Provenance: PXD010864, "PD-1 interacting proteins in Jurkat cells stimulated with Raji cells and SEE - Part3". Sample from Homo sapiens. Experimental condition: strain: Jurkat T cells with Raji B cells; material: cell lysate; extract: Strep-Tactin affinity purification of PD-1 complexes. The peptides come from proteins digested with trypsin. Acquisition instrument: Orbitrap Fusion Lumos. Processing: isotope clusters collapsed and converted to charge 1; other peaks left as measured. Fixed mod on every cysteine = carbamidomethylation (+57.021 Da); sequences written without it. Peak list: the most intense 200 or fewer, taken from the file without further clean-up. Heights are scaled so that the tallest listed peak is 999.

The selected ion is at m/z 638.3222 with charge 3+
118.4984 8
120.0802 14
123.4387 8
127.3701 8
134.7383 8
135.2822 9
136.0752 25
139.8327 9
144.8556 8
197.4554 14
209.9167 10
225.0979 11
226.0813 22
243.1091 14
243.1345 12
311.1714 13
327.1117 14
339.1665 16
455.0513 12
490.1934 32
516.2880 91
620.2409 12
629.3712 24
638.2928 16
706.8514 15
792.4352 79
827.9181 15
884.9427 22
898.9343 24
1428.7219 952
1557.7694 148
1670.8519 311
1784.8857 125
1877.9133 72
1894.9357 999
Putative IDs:
1. QNLEPLFEQYINNLR, carrying a sodium ion in place of a proton (+21.982 Da) at an undetermined site | probable, 90%
Labelled peaks:
516.2880	y4
629.3712	y5
792.4352	y6
1428.7219	y11
1557.7694	y12
1670.8519	y13
1784.8857	y14
243.1091	b2
225.0979	b2-H2O
226.0813	b2-NH3
339.1665	b3-NH3
243.1345	internal-LE
120.0802	Imm-F
136.0752	Imm-Y